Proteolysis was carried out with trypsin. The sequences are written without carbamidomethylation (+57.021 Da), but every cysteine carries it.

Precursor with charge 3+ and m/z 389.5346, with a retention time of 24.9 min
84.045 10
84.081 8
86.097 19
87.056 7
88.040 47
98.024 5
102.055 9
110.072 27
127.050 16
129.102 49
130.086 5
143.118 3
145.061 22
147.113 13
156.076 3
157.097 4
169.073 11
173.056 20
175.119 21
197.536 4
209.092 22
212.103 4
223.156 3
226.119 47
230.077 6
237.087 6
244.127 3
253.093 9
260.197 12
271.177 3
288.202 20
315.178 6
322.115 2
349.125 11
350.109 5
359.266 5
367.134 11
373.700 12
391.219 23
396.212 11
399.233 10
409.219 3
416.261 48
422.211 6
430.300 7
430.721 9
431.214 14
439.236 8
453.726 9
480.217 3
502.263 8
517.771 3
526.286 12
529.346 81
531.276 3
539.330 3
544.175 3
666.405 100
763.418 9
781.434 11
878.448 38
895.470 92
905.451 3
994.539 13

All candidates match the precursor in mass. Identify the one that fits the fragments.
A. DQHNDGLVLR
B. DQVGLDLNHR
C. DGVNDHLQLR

DGVNDHLQLR (C).

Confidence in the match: firm
Matched peaks: immonium Q-NH3 at 84.045; immonium L/I at 86.097; immonium N at 87.056; a(1) at 88.040; immonium H at 110.072; internal GV-CO at 129.102; a(2) at 145.061; internal GV at 157.097; b(2) at 173.056; y(1) at 175.119; internal ND at 230.077; a(3) at 244.127; internal DH at 253.093; y(2)-NH3 at 271.177; y(2) at 288.202; internal NDH at 367.134; y(6)++ at 391.219; y(3)-NH3 at 399.233; y(3) at 416.261; y(7)-H2O++ at 439.236; internal NDHL at 480.217; y(9)-NH3++ at 517.771; y(9)++ at 526.286; y(4) at 529.346; y(5) at 666.405; y(6)-H2O at 763.418; y(6) at 781.434; y(7)-NH3 at 878.448; y(7) at 895.470; y(8) at 994.539